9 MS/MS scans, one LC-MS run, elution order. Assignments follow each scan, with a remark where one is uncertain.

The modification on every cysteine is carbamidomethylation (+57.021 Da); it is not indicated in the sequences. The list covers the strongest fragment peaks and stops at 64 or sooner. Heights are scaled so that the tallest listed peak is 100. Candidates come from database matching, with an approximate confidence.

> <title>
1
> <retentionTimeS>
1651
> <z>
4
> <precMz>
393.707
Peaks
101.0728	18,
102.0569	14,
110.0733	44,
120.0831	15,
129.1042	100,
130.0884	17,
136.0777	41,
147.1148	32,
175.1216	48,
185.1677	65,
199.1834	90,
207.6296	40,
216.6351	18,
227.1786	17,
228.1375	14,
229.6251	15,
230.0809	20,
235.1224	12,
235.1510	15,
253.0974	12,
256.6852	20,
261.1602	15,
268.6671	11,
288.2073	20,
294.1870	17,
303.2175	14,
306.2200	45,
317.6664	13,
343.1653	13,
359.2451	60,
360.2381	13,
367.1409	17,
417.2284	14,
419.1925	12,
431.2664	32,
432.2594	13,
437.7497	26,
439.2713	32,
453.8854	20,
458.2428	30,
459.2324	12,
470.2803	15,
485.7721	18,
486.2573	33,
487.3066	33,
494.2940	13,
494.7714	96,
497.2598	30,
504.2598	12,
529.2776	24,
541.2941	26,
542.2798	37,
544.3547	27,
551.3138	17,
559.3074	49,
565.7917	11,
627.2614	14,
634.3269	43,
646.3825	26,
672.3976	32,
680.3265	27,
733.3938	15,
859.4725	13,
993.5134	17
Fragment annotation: 102.0569 is Imm-E, 110.0733 is Imm-H, 136.0777 is Imm-Y, 175.1216 is y1, 185.1677 is a2, 207.6296 is y3-H2O++, 216.6351 is y3++, 303.2175 is y2, 317.6664 is y5++, 343.1653 is internal-IND, 367.1409 is internal-NDH, 432.2594 is y3, 453.8854 is y11+++, 497.2598 is y8++, 504.2598 is b9-H2O++, 529.2776 is y4-H2O, 565.7917 is y9++, 634.3269 is y5, 680.3265 is y11++, 733.3938 is y6, 993.5134 is y8
Sequences that fit: {"VINDHPYVSDEKR": 0.99}
Modified residues: none | Chemical formula: C68H106N20O23 | Observed mass: 1570.799 Da | Order taken from the database: V1-I2, N3-D4, P6-Y7, S9-D10

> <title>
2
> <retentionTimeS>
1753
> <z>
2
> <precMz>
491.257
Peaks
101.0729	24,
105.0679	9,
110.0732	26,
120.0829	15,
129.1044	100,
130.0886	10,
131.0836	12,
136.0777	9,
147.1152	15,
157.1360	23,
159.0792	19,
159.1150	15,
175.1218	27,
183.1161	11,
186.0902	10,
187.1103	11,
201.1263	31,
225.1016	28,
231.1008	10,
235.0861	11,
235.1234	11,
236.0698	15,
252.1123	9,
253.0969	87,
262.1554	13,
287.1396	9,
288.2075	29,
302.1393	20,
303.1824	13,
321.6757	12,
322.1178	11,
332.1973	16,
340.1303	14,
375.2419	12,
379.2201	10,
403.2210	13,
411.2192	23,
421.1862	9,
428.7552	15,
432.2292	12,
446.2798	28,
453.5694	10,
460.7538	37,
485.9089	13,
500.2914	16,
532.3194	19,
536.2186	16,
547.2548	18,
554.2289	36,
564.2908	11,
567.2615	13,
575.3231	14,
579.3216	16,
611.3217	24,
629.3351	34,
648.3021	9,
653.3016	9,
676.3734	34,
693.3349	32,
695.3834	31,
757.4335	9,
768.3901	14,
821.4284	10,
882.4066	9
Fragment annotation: 101.0729 is Imm-Q, 129.1044 is y1-H2O, 130.0886 is y1-NH3, 131.0836 is a2, 136.0777 is Imm-Y, 147.1152 is y1, 159.0792 is b2, 287.1396 is b3, 332.1973 is y3, 403.2210 is y7-H2O++, 532.3194 is y5, 695.3834 is y6
Sequences that fit: {"TGQYSLGQK": 0.90}
Modified residues: none | Chemical formula: C42H68N12O15 | Observed mass: 980.499 Da | Order taken from the database: T1-G2, S5-L6, G7-Q8
Probable second peptide in the scan: DHSVDVKEM(+15.99)EIR/3 at m/z 491.91, with 175.1218 is y1, 253.0969 is b2, 288.2075 is y2, 340.1303 is b3, 554.2289 is b5, 564.2908 is y4, 653.3016 is b6, 693.3349 is y5, 821.4284 is y6

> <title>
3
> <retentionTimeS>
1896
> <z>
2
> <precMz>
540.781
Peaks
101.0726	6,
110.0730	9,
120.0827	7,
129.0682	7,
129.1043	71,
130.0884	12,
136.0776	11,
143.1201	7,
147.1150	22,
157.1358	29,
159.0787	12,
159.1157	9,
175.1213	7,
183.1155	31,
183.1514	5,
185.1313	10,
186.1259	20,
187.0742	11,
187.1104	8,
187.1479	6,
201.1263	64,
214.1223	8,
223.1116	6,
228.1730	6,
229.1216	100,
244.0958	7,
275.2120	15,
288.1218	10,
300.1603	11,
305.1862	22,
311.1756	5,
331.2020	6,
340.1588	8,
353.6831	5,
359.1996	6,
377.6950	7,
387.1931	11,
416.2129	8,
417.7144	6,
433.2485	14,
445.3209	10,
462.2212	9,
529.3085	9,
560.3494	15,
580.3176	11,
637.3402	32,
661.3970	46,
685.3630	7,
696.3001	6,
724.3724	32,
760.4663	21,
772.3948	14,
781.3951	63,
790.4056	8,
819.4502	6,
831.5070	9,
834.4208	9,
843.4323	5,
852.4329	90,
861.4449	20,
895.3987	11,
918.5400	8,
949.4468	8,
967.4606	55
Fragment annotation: 101.0726 is Imm-Q, 120.0827 is Imm-F, 129.0682 is internal-AG, 129.1043 is y1-H2O, 130.0884 is y1-NH3, 147.1150 is y1, 159.0787 is internal-GT, 187.0742 is internal-DA, 201.1263 is a2, 229.1216 is b2, 244.0958 is internal-DAG, 300.1603 is b3, 305.1862 is y3, 353.6831 is y7-H2O++, 417.7144 is y9-H2O++, 433.2485 is y4, 580.3176 is y5, 637.3402 is y6, 724.3724 is y7, 781.3951 is y8, 834.4208 is y9-H2O, 852.4329 is y9, 949.4468 is y10-H2O, 967.4606 is y10
Sequences that fit: {"LDAGSGFQGTK": 0.99}
Modified residues: none | Chemical formula: C46H73N13O17 | Observed mass: 1079.547 Da | Order taken from the database: G9-T10
Probable second peptide in the scan: KVSVDSSSAVTDAVKK/3 at m/z 540.97, with 228.1730 is b2, 275.2120 is y2, 445.3209 is y4, 529.3085 is b5, 560.3494 is y5, 661.3970 is y6, 760.4663 is y7, 790.4056 is b8, 831.5070 is y8, 861.4449 is b9, 918.5400 is y9

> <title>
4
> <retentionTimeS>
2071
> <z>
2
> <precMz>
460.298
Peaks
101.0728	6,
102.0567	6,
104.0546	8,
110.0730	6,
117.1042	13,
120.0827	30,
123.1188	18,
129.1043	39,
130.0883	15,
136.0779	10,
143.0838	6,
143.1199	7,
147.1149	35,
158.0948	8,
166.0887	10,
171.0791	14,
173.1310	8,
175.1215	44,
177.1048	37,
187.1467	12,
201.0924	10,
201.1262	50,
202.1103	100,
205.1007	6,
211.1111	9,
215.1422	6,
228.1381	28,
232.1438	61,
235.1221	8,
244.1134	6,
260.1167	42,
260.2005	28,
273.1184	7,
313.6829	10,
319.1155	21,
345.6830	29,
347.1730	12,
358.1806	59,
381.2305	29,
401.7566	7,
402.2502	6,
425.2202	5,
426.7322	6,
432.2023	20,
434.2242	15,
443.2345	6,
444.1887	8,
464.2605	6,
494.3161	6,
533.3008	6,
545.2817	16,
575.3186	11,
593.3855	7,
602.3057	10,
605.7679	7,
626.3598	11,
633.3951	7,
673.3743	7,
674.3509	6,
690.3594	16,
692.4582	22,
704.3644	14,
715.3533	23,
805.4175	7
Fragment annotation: 101.0728 is Imm-Q, 110.0730 is Imm-H, 129.1043 is y1-H2O, 130.0883 is y1-NH3, 147.1149 is y1, 211.1111 is b2-NH3, 228.1381 is b2, 381.2305 is y3, 402.2502 is y7-NH3++, 494.3161 is y4, 593.3855 is y5, 692.4582 is y6
Sequences that fit: {"VQVVLPHK": 0.90}
Modified residues: none | Chemical formula: C43H74N12O10 | Observed mass: 918.581 Da | Order taken from the database: V1-Q2, P6-H7

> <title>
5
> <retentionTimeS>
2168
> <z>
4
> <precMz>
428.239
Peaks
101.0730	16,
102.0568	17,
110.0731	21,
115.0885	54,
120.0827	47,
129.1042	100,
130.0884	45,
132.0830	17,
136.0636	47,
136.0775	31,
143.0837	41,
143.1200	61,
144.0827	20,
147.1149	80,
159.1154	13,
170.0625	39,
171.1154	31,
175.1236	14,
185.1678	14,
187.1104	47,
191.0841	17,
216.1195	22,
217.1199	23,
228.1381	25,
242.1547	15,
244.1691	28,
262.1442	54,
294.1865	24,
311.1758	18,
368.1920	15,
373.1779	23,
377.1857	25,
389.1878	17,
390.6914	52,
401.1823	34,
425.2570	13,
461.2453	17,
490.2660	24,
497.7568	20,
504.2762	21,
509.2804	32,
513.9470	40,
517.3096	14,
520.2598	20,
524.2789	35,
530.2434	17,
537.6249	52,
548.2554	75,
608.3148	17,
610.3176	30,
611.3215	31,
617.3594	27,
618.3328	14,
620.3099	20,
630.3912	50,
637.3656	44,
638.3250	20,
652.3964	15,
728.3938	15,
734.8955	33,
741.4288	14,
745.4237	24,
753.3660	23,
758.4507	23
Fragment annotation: 101.0730 is Imm-Q, 102.0568 is Imm-E, 110.0731 is Imm-H, 129.1042 is y1-H2O, 130.0884 is y1-NH3, 143.1200 is a2, 147.1149 is y1, 171.1154 is b2, 242.1547 is b3, 262.1442 is y2, 311.1758 is b4-H2O, 373.1779 is y3-H2O, 490.2660 is y12+++, 504.2762 is y4, 513.9470 is y13+++, 537.6249 is y14+++, 617.3594 is y5, 618.3328 is y10-H2O++, 728.3938 is y6-NH3, 734.8955 is y12++, 745.4237 is y6
Sequences that fit: {"VAASKEEHIQLLEDK": 0.99}
Modified residues: none | Chemical formula: C74H124N20O26 | Observed mass: 1708.927 Da | Order taken from the database: S4-I9, L12-E13

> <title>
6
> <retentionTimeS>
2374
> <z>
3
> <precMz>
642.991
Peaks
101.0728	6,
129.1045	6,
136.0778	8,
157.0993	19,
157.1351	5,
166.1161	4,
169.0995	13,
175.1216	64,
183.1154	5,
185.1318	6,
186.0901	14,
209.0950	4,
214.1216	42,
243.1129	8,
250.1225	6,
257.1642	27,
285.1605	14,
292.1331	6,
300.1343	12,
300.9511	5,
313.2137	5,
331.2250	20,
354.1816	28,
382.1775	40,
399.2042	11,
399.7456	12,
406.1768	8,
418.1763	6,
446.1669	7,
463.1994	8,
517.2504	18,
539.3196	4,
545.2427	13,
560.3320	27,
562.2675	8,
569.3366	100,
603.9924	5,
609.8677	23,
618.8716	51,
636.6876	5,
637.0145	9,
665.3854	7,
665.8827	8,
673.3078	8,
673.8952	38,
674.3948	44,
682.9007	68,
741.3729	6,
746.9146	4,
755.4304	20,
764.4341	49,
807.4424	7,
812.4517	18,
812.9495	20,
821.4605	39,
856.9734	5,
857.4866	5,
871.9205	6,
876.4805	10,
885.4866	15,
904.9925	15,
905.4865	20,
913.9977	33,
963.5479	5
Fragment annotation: 136.0778 is Imm-Y, 157.1351 is a2, 175.1216 is y1, 185.1318 is b2, 741.3729 is y12++, 871.9205 is y14++
Sequences that fit: {"LATCLNQLYHESHQGR": 0.60}
Observed mass: 1925.951 Da

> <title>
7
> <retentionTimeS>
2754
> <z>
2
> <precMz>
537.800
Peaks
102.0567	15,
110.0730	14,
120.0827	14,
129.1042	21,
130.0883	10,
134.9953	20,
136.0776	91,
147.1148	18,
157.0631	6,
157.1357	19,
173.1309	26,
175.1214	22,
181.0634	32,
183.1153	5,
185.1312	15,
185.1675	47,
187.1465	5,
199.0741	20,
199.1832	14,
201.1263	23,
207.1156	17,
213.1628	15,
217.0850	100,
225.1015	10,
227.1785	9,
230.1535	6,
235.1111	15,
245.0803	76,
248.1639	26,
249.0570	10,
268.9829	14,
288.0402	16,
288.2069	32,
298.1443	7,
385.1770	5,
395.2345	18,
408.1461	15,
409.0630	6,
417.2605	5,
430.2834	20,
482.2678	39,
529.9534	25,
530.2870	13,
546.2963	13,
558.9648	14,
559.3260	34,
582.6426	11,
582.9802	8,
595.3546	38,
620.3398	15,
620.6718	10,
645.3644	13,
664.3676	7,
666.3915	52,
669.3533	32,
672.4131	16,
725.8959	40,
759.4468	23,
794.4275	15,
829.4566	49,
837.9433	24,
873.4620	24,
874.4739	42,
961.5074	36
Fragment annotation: 102.0567 is Imm-E, 173.1309 is a2, 175.1214 is y1, 183.1153 is b2-H2O, 201.1263 is b2, 288.2069 is y2, 298.1443 is b3-H2O, 385.1770 is b4-H2O, 430.2834 is y4, 559.3260 is y5, 672.4131 is y6, 759.4468 is y7, 874.4739 is y8, 961.5074 is y9
Sequences that fit: {"LSDSLEAALR": 0.99}
Modified residues: none | Chemical formula: C45H79N13O17 | Observed mass: 1073.585 Da | Order taken from the database: none
Probable second peptide in the scan: DEYALSFTK/2 at m/z 537.27, with 147.1148 is y1, 245.0803 is b2, 248.1639 is y2, 395.2345 is y3, 408.1461 is b3, 482.2678 is y4, 595.3546 is y5, 666.3915 is y6, 829.4566 is y7

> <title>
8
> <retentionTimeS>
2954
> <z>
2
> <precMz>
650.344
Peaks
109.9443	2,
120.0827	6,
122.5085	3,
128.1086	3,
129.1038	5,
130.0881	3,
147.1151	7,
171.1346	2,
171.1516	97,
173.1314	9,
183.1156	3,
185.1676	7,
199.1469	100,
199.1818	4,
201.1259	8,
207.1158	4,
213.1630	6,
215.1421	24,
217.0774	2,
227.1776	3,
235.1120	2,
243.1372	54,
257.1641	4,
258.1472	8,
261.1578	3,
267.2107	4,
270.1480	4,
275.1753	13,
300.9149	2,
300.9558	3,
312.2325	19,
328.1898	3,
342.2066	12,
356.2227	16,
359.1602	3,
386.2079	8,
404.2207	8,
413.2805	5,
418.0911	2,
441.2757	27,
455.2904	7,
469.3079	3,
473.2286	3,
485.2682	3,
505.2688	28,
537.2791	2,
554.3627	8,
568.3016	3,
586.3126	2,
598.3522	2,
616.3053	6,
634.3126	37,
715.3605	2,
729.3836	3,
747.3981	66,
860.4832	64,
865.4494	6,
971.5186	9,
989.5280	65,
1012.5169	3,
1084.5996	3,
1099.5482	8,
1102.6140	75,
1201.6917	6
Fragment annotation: 120.0827 is Imm-F, 129.1038 is y1-H2O, 130.0881 is y1-NH3, 147.1151 is y1, 173.1314 is a2, 183.1156 is b2-H2O, 201.1259 is b2, 261.1578 is y2, 270.1480 is b3-H2O, 537.2791 is y4, 865.4494 is y7, 1012.5169 is y8, 1099.5482 is y9
Sequences that fit: {"VTSFSLQEFNK": 0.90}
Modified residues: none | Chemical formula: C59H90N14O19 | Observed mass: 1298.673 Da | Order taken from the database: V1-T2, S5-Q7, E8-F9
Probable second peptide in the scan: VVIEIIETEQK/2 at m/z 650.88, with 199.1469 is b2, 275.1753 is y2, 312.2325 is b3, 404.2207 is y3, 441.2757 is b4, 505.2688 is y4, 554.3627 is b5, 634.3126 is y5, 747.3981 is y6, 860.4832 is y7, 989.5280 is y8, 1102.6140 is y9

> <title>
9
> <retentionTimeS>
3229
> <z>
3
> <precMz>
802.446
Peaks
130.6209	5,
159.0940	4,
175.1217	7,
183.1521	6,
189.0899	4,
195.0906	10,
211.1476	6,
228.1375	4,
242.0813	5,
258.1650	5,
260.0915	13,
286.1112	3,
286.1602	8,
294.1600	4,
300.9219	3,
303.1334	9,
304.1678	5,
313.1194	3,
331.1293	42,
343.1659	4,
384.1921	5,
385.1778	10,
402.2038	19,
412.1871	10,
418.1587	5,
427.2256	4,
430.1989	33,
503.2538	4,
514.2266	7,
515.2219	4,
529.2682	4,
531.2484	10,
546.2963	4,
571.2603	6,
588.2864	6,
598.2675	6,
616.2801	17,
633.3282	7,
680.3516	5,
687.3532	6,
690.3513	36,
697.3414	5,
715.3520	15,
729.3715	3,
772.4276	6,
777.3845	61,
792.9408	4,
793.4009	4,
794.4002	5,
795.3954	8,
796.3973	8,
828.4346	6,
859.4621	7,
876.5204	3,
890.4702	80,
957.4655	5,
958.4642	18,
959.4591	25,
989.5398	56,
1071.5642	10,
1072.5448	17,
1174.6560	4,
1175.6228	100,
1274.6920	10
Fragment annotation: 195.0906 is b2, 294.1600 is b3, 772.4276 is y7, 859.4621 is y8, 876.5204 is y17++, 1174.6560 is y23++
Sequences that fit: {"GHVGATMPGSVLQVLVSPGDKVEK": 0.60}
Observed mass: 2404.316 Da
Probable second peptide in the scan: GSDAVWVLSGSEIER/2 at m/z 802.91, with 175.1217 is y1, 260.0915 is b3, 304.1678 is y2, 331.1293 is b4, 430.1989 is b5, 546.2963 is y4, 616.2801 is b6, 633.3282 is y5, 690.3513 is y6, 715.3520 is b7, 777.3845 is y7, 828.4346 is b8, 890.4702 is y8, 989.5398 is y9, 1175.6228 is y10, 1274.6920 is y11

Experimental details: Sample details: material: bacterial cells; medium: meat simulation medium; time: exponential growth phase. The proteins had been digested by trypsin. MS instrument: Q Exactive HF-X | fragmentation: HCD.